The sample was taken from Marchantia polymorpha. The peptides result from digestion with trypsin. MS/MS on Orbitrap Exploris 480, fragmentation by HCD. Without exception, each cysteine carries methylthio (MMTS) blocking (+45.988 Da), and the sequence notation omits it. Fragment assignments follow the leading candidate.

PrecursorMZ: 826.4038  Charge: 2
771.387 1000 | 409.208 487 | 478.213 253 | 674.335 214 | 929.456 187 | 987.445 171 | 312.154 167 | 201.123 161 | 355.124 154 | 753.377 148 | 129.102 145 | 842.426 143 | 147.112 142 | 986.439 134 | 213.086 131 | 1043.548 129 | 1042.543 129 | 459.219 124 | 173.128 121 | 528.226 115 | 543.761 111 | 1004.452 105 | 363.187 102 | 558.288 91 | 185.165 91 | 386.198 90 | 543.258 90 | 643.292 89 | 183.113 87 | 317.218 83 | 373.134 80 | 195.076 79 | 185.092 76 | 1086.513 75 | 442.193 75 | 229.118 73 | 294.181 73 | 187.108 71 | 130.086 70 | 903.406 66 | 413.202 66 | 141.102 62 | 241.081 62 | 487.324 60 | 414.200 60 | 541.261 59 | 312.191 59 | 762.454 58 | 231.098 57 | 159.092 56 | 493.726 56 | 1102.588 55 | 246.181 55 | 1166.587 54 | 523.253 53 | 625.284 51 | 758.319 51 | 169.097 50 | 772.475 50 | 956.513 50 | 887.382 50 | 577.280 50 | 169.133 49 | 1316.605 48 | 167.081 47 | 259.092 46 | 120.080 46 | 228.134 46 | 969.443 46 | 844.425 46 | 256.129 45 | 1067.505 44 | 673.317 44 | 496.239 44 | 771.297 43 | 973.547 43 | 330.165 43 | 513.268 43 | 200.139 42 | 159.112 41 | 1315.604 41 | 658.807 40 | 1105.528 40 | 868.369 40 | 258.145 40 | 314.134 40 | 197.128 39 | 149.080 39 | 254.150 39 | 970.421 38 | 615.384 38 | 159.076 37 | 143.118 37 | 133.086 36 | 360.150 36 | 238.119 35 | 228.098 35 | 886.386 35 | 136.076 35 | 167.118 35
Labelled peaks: 120.080 = imm F, 129.102 = y1-H2O, 130.086 = y1-NH3, 147.112 = y1, 231.098 = a2, 241.081 = b2-H2O, 246.181 = y2, 259.092 = b2, 317.218 = y3, 355.124 = b3-H2O, 373.134 = b3, 487.324 = y5, 615.384 = y6, 762.454 = y7, 973.547 = y9-CH4SO, 1102.588 = y10-CH4SO, 1166.587 = y10
Best hit: EENLEQM(ox)FQGIAVK
Estimated confidence: highly likely
Monoisotopic mass: 1650.7923 Da
Explained intensity: 14%
Cleavages seen: 9 of 13
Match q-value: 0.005
Protein's organism: Marchantia polymorpha
Precursor neutral mass: 1650.793 Da
Order not fixed by the main ion series: E5-M7, G10-I11